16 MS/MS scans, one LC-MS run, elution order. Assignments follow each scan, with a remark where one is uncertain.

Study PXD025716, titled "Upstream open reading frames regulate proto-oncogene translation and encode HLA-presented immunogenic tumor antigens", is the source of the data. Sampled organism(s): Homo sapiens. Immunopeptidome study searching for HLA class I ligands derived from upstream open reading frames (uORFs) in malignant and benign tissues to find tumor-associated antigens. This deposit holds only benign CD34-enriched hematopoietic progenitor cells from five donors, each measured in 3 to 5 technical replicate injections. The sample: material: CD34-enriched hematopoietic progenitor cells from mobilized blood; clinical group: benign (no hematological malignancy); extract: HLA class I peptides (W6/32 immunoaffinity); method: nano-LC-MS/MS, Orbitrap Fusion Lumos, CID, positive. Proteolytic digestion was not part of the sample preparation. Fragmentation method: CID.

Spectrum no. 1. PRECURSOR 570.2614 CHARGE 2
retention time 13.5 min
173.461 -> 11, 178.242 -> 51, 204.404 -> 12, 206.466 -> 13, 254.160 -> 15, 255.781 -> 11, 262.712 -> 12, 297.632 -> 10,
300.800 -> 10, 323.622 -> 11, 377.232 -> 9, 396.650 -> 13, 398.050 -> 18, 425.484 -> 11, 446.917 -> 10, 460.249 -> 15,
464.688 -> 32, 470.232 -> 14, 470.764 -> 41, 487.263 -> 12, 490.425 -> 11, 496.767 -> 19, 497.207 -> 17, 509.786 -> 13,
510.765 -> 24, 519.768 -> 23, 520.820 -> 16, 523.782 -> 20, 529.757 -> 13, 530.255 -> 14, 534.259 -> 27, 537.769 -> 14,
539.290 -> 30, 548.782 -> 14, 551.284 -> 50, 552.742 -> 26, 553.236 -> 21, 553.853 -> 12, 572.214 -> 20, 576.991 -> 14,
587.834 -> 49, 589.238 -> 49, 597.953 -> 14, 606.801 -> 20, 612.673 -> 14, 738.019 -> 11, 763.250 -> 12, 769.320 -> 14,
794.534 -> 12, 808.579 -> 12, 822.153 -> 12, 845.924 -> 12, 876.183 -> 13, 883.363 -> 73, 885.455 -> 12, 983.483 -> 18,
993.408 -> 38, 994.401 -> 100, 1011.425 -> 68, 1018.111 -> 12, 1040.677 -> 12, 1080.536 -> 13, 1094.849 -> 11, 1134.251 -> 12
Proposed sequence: KQNCDQFEK - 99%
Ions assigned: 497.207 is b8++ | 534.259 is y4-NH3 | 551.284 is y4 | 572.214 is b5-NH3 | 589.238 is b5 | 769.320 is y6 | 883.363 is y7 | 993.408 is b8 | 994.401 is y8-NH3 | 1011.425 is y8

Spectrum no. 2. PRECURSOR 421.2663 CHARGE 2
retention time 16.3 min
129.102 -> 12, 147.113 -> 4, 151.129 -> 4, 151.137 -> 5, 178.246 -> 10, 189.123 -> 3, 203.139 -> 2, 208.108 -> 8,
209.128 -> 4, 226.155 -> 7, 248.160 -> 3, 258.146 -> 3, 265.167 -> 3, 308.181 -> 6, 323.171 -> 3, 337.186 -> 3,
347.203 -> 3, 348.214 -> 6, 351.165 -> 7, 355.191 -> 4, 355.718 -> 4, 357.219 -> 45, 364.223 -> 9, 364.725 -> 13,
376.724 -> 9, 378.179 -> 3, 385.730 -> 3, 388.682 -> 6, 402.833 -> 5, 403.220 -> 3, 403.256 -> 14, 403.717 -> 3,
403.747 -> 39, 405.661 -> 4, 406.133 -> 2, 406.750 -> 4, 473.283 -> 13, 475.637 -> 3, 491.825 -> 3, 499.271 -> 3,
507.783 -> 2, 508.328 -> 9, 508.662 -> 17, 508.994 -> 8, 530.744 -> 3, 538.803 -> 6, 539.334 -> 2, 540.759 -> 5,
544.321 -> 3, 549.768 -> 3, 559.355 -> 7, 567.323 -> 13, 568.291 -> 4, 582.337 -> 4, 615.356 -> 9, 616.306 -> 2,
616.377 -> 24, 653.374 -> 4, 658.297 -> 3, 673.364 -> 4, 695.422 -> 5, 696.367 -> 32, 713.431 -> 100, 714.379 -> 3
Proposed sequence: KPGVQGKK - 95%
Ions assigned: 129.102 is y1-H2O | 147.113 is y1 | 209.128 is b2-NH3 | 226.155 is b2 | 265.167 is b3-H2O | 348.214 is b7++ | 357.219 is y7++ | 559.355 is y5 | 567.323 is b6 | 616.377 is y6 | 695.422 is b7 | 713.431 is y7

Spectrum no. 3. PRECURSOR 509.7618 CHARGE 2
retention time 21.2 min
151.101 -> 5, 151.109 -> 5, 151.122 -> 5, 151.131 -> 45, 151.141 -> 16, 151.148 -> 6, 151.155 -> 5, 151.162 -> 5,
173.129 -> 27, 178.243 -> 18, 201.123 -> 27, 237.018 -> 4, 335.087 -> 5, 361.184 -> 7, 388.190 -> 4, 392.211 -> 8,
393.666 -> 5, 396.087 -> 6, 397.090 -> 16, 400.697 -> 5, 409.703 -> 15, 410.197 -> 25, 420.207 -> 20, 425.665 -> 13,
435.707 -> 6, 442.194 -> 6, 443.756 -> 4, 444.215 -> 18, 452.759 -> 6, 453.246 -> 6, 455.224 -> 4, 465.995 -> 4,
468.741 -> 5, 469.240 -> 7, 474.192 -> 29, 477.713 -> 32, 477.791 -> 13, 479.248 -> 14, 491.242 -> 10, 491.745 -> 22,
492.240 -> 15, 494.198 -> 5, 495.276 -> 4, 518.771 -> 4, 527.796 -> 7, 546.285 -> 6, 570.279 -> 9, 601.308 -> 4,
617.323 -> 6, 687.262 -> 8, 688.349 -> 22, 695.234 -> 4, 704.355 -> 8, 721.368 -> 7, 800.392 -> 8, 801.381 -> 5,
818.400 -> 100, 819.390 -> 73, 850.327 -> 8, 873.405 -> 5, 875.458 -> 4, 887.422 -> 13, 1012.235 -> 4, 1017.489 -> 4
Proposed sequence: TVNSAREEL - 99%
Ions assigned: 173.129 is a2 | 201.123 is b2 | 400.697 is y7-H2O++ | 409.703 is y7++ | 444.215 is b8++ | 455.224 is b5-H2O | 546.285 is y4 | 617.323 is y5 | 704.355 is y6 | 800.392 is y7-H2O | 801.381 is y7-NH3 | 818.400 is y7 | 887.422 is b8

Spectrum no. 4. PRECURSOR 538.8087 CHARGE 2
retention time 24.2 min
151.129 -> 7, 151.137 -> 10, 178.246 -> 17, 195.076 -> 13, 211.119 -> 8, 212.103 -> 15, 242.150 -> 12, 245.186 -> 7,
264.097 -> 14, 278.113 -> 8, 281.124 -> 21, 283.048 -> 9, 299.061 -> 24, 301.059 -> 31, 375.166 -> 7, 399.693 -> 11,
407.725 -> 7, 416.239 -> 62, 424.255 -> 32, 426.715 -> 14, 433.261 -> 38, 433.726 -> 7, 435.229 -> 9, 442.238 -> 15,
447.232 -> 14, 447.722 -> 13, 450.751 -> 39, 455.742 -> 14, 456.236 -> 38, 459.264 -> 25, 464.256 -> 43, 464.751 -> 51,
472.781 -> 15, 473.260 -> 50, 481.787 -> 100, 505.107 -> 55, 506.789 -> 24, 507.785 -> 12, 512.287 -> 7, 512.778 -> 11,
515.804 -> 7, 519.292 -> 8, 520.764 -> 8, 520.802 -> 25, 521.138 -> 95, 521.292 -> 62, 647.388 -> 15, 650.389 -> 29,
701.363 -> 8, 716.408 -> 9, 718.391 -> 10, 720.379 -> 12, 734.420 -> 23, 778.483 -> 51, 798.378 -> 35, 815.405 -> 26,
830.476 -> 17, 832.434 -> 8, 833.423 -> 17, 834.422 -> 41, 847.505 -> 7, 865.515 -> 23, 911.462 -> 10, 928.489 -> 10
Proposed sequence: NPSKKYNIL - 99%
Ions assigned: 195.076 is b2-NH3 | 212.103 is b2 | 245.186 is y2 | 281.124 is b3-H2O | 424.255 is y7-H2O++ | 433.261 is y7++ | 464.256 is b8-H2O++ | 464.751 is b8-NH3++ | 472.781 is y8-H2O++ | 473.260 is b8++ | 481.787 is y8++ | 519.292 is int KYNI | 650.389 is y5 | 701.363 is b6-NH3 | 718.391 is b6 | 778.483 is y6 | 815.405 is b7-NH3 | 832.434 is b7 | 847.505 is y7-H2O | 865.515 is y7 | 928.489 is b8-NH3

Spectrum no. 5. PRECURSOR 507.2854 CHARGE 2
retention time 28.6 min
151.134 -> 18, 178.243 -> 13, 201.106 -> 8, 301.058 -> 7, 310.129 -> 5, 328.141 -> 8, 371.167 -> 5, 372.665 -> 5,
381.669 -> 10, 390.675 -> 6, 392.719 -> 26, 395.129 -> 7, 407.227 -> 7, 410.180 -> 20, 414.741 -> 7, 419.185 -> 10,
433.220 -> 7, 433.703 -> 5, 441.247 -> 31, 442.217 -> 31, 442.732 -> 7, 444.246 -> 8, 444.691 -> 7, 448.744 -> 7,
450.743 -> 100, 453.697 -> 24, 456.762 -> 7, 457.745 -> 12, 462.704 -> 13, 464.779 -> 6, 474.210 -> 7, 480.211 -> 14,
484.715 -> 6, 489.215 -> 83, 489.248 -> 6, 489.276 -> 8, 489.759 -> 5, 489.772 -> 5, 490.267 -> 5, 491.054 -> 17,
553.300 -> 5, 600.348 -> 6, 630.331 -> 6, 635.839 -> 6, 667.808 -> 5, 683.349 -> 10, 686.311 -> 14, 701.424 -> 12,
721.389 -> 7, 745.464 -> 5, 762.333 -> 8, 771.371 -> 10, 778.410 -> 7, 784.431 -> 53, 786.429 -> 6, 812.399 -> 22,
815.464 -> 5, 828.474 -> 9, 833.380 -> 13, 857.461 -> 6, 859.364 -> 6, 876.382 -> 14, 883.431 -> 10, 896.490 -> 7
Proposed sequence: TPNPKIASSV - 90%
Ions assigned: 448.744 is b9++ | 456.762 is y9++ | 701.424 is y7 | 815.464 is y8 | 896.490 is b9

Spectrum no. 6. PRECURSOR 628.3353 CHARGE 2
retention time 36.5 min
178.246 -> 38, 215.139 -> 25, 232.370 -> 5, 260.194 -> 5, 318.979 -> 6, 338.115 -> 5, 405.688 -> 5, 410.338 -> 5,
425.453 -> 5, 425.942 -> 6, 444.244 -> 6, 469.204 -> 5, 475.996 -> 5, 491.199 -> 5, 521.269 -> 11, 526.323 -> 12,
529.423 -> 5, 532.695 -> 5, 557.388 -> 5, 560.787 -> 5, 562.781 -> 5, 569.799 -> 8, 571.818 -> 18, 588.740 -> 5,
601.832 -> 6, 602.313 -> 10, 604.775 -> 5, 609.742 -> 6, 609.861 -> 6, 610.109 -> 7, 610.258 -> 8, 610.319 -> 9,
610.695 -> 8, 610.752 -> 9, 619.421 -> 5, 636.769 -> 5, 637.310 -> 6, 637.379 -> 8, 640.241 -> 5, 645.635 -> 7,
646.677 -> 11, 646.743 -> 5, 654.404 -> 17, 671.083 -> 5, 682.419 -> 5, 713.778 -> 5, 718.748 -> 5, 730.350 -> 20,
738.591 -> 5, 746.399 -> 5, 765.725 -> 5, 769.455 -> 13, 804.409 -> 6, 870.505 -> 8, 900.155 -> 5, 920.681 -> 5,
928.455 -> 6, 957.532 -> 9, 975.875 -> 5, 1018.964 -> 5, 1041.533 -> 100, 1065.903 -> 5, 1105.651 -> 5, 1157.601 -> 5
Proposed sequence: SPNSTSRPTLPV - 99%
Ions assigned: 215.139 is y2 | 405.688 is b8-NH3++ | 469.204 is b5-H2O | 521.269 is b10++ | 526.323 is y5 | 560.787 is b11-H2O++ | 569.799 is b11++ | 682.419 is y6 | 730.350 is b7 | 769.455 is y7 | 870.505 is y8 | 928.455 is b9 | 957.532 is y9 | 1041.533 is b10

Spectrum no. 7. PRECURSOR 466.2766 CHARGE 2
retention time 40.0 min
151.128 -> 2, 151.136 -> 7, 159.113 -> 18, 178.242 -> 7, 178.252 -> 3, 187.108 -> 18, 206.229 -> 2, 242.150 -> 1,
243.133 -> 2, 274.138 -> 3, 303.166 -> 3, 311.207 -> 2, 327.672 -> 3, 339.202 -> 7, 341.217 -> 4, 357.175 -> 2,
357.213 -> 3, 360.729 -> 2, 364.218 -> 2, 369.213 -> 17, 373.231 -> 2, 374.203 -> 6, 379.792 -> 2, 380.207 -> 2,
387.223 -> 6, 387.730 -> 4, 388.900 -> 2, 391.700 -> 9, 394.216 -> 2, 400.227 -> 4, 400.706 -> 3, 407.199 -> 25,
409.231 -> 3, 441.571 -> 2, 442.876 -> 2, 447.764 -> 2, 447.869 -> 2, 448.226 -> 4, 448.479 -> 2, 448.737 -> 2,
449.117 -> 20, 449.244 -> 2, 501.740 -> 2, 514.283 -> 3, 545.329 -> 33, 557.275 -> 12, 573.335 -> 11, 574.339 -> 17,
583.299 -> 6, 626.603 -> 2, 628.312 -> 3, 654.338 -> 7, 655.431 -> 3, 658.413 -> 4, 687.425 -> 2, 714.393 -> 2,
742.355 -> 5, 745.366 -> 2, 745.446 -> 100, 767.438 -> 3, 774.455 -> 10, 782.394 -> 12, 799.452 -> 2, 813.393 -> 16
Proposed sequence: VSSLVSNLL - 80% or something unlisted - 20%
Ions assigned: 159.113 is a2 | 187.108 is b2 | 274.138 is b3 | 341.217 is y3-H2O | 369.213 is b4-H2O | 387.223 is b4 | 545.329 is y5 | 658.413 is y6 | 745.446 is y7
Probable co-eluting peptide: NPM(ox)VVANAV/2 at m/z 465.74, with 303.166 is y3 | 374.203 is y4 | 557.275 is b5 | 628.312 is b6 | 742.355 is b7 | 813.393 is b8

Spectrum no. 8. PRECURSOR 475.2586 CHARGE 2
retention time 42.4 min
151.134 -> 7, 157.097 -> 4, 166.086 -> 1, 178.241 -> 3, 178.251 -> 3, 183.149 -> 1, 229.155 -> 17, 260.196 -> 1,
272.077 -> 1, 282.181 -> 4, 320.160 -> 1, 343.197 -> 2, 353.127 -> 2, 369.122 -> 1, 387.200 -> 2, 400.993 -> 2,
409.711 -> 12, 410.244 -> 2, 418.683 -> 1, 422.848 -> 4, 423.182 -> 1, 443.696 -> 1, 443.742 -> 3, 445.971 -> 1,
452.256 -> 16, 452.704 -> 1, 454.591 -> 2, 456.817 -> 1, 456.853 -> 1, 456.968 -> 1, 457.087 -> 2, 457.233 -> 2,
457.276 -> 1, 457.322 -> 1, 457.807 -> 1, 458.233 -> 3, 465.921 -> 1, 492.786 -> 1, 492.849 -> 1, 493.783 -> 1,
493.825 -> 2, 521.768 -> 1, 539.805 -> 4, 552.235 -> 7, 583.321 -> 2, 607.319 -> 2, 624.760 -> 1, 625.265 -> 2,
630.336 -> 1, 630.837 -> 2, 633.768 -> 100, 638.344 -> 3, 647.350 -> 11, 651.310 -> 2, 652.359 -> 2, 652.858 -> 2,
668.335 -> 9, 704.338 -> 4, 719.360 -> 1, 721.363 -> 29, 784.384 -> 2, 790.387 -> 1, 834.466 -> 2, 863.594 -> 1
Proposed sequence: APIPNNNPI - 98%
Ions assigned: 229.155 is y2 | 282.181 is b3 | 343.197 is y3 | 607.319 is b6 | 651.310 is y6-NH3 | 668.335 is y6 | 704.338 is b7-NH3 | 721.363 is b7

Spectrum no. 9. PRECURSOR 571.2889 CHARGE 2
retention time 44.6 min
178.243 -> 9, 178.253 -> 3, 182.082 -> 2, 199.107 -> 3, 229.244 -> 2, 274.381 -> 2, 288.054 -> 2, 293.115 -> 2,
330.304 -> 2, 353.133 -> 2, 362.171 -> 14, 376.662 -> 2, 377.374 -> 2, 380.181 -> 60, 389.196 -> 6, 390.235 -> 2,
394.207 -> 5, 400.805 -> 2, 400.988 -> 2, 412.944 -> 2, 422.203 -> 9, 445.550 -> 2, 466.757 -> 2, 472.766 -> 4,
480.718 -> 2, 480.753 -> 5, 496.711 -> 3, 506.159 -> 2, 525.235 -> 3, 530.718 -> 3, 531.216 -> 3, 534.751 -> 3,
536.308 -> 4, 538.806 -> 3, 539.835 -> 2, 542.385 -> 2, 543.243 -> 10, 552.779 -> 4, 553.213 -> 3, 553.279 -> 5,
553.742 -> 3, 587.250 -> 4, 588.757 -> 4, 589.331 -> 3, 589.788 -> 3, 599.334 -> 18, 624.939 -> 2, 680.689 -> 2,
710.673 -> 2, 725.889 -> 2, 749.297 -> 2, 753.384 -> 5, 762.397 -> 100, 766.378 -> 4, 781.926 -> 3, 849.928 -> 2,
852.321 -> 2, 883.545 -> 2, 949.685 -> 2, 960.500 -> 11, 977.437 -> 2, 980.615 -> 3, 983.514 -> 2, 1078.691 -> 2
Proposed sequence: RTMPIYPTY - 99%
Ions assigned: 182.082 is y1 | 199.107 is int PT | 362.171 is y3-H2O | 380.181 is y3 | 389.196 is b3 | 480.753 is b8++ | 525.235 is y4-H2O | 543.243 is y4 | 599.334 is b5 | 753.384 is y6 | 762.397 is b6 | 960.500 is b8

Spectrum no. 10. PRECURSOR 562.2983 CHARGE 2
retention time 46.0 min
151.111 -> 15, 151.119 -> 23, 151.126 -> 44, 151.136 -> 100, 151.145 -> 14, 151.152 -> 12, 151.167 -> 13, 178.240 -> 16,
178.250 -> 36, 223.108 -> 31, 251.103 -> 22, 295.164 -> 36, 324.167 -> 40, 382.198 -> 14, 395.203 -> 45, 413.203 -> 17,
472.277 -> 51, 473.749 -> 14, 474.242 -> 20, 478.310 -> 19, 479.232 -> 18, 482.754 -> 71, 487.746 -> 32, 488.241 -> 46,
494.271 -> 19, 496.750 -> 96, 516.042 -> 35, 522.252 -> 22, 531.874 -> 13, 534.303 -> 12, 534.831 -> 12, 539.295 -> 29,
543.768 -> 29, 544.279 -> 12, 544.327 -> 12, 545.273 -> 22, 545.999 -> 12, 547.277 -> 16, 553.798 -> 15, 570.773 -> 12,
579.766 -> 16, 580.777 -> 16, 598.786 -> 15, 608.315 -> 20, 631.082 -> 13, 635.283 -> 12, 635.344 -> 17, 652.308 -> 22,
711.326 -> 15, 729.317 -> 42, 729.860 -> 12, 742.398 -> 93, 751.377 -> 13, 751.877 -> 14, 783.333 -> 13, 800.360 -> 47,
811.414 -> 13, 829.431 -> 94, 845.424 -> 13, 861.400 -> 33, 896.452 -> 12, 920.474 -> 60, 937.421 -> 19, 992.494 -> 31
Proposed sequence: FPRNNISYL - 90%
Ions assigned: 295.164 is y2 | 382.198 is y3 | 487.746 is b8-H2O++ | 488.241 is b8-NH3++ | 496.750 is b8++ | 742.398 is b6 | 811.414 is b7-H2O | 829.431 is b7 | 992.494 is b8

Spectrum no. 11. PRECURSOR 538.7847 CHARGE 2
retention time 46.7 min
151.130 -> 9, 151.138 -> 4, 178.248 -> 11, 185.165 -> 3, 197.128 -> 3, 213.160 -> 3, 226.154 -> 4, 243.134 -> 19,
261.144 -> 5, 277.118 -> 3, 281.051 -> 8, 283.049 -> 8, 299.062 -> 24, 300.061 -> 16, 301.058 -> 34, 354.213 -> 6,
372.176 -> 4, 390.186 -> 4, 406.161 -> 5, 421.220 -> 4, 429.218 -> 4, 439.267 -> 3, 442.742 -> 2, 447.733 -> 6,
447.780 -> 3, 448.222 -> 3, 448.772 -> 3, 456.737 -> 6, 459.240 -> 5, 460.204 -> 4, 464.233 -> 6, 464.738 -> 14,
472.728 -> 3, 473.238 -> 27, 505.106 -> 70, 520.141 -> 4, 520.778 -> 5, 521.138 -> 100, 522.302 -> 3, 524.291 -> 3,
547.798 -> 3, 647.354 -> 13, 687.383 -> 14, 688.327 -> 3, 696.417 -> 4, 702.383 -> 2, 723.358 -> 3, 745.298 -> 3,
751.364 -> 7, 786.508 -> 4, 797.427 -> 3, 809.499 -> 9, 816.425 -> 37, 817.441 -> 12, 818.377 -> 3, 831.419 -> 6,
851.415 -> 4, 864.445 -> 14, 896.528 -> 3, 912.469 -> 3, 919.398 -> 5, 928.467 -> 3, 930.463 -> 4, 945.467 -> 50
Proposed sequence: KPQSVFEEL - 99%
Ions assigned: 226.154 is b2 | 243.134 is y2-H2O | 261.144 is y2 | 354.213 is b3 | 372.176 is y3-H2O | 390.186 is y3 | 406.161 is int FEE | 464.233 is b8-H2O++ | 473.238 is b8++ | 522.302 is b5-H2O | 687.383 is b6 | 688.327 is int PQSVFE | 723.358 is y6 | 816.425 is b7 | 851.415 is y7 | 930.463 is y8-H2O | 945.467 is b8

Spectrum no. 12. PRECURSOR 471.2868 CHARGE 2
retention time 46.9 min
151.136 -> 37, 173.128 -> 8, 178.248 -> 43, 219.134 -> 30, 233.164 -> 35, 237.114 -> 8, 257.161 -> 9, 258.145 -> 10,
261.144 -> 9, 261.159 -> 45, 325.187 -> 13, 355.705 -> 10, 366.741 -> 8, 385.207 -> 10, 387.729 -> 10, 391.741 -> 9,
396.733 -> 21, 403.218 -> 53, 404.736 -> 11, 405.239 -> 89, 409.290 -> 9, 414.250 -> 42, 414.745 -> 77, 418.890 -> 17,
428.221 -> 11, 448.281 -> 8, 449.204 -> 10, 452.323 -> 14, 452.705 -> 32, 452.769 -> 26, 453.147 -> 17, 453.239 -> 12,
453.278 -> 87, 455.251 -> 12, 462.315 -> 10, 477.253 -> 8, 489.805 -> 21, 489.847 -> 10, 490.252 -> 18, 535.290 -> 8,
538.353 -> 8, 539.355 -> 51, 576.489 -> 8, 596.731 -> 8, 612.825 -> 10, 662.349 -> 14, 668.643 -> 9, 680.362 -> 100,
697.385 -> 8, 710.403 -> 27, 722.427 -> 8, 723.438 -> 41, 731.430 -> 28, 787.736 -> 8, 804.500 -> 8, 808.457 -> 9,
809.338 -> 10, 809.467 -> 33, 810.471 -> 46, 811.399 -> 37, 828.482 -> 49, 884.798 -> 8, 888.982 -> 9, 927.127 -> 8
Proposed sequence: LPKISPSSL - 99%
Ions assigned: 219.134 is y2 | 385.207 is y4-H2O | 396.733 is b8-H2O++ | 403.218 is y4 | 414.745 is y8++ | 452.323 is b4 | 490.252 is y5 | 539.355 is b5 | 723.438 is b7 | 731.430 is y7 | 810.471 is b8 | 828.482 is y8

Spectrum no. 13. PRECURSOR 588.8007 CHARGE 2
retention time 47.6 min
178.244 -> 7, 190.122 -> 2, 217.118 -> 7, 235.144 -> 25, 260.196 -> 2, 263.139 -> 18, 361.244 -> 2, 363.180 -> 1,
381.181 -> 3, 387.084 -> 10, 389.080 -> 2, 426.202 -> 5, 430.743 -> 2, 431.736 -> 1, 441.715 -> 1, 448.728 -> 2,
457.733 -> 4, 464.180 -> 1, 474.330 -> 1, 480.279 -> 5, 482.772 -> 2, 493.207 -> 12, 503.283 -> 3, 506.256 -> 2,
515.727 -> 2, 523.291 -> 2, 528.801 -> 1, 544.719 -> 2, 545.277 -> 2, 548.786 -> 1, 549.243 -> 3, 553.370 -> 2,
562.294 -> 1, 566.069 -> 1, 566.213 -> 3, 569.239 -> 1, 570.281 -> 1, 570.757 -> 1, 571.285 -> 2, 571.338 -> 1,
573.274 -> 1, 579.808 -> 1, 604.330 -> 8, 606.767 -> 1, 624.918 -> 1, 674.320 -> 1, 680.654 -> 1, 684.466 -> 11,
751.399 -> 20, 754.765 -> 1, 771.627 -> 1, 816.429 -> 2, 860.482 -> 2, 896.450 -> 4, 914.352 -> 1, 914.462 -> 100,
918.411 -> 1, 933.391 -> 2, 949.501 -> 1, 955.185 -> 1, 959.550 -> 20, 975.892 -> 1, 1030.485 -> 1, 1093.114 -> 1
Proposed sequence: YVYFTNELK - 99%
Ions assigned: 235.144 is a2 | 260.196 is y2 | 263.139 is b2 | 426.202 is b3 | 448.728 is y7-H2O++ | 457.733 is y7++ | 503.283 is y4 | 545.277 is a4 | 573.274 is b4 | 604.330 is y5 | 674.320 is b5 | 751.399 is y6 | 896.450 is y7-H2O | 914.462 is y7 | 1030.485 is b8

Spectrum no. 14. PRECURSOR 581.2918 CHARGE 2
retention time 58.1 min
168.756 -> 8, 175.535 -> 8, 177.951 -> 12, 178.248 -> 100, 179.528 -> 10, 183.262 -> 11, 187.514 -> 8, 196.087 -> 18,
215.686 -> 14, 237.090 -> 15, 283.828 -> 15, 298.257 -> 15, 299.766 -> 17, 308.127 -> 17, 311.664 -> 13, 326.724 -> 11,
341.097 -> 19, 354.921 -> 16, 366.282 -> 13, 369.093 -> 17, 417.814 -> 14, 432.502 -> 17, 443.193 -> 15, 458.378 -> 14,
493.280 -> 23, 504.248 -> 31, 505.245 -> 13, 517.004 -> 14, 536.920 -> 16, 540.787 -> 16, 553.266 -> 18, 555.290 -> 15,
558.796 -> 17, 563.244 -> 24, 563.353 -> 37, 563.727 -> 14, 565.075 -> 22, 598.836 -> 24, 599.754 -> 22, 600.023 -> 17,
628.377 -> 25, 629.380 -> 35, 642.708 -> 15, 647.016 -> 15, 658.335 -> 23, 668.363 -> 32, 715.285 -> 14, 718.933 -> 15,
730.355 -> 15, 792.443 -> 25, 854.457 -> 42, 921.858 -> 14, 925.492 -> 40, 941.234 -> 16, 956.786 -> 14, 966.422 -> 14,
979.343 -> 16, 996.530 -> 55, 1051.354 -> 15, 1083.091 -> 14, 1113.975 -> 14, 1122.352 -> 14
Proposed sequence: HPYLFPVAAM(ox) - 90%
Ions assigned: 237.090 is y2 | 308.127 is y3 | 504.248 is y5 | 658.335 is b5 | 854.457 is b7 | 925.492 is b8 | 996.530 is b9

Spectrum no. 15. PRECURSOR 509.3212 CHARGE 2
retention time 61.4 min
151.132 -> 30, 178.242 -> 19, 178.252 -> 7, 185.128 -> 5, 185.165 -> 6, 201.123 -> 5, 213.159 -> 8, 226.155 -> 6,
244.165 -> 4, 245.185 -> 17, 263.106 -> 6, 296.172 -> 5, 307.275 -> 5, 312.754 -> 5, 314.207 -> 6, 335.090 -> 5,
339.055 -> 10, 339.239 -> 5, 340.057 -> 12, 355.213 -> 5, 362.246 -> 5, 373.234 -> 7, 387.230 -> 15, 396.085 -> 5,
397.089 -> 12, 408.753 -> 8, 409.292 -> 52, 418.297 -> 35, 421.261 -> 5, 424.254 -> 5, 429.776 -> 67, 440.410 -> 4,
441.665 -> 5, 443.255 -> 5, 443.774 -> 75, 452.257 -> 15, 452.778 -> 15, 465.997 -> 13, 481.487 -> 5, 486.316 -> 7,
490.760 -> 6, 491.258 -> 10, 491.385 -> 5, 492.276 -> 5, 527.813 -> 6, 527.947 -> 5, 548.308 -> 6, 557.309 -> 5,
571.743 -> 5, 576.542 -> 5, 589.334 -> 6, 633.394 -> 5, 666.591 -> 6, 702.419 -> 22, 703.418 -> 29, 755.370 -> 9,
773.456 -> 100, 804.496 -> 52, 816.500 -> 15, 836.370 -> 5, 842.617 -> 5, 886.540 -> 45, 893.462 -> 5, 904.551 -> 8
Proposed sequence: LPKSYIALL - 99%
Ions assigned: 245.185 is y2 | 339.239 is b3 | 387.230 is b7++ | 443.774 is b8++ | 452.778 is y8++ | 589.334 is b5 | 702.419 is b6 | 773.456 is b7 | 886.540 is b8 | 904.551 is y8

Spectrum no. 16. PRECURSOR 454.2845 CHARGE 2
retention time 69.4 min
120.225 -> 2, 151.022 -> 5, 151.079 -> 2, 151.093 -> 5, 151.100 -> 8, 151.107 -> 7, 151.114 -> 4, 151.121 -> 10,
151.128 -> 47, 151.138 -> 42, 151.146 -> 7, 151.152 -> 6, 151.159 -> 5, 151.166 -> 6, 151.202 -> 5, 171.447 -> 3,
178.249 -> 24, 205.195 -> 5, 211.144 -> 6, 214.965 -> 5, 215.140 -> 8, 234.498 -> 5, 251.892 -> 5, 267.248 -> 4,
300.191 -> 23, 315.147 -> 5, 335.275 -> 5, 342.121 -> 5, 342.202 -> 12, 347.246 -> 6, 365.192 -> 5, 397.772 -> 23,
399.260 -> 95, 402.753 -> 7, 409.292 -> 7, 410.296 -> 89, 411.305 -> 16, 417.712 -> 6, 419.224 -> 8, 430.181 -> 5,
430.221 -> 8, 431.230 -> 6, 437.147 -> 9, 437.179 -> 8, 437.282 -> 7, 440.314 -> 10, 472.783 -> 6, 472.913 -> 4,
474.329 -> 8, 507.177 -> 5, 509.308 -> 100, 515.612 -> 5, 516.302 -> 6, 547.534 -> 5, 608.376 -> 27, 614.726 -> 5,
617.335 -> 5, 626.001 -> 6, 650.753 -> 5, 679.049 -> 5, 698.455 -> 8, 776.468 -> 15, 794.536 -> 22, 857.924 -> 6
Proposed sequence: LPQGIVPAL - 85% or VPAAGLVPAL - 5%
More than one sequence is compatible with the scan.
Ions assigned under the best match: 211.144 is b2 | 300.191 is y3 | 399.260 is y4 | 509.308 is b5 | 608.376 is b6 | 776.468 is b8